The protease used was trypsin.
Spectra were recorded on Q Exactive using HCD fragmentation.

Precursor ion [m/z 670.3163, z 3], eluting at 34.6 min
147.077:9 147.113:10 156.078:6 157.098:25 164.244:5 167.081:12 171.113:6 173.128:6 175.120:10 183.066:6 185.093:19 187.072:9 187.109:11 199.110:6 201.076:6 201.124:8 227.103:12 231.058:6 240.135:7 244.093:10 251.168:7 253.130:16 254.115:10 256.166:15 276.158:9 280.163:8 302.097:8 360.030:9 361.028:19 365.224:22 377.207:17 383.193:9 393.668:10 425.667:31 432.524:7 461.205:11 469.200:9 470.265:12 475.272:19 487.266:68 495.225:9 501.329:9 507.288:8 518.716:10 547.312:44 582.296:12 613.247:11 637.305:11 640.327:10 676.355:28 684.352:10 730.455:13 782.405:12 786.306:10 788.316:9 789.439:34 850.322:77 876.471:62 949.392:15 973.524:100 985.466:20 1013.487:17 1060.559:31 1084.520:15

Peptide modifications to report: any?
The answer is yes: oxidation on M1.

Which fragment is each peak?
147.113 -> y1+; 157.098 -> int. SP-CO; 167.081 -> int. SP-H2O; 171.113 -> int. GL; 173.128 -> int. SL-CO; 185.093 -> int. SP; 187.072 -> int. EG; 187.109 -> int. VS; 201.124 -> int. SL; 244.093 -> int. NE; 276.158 -> y2+; 377.207 -> y3+; 425.667 -> b7++; 487.266 -> y9++; 518.716 -> b9++; 547.312 -> y5+; 676.355 -> y6+; 789.439 -> y7+; 850.322 -> b7+; 876.471 -> y8+; 949.392 -> b8+; 973.524 -> y9+; 1060.559 -> y10+

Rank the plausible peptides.
M[Oxidation]SKNEEDVSPSLEGLTEK (secure)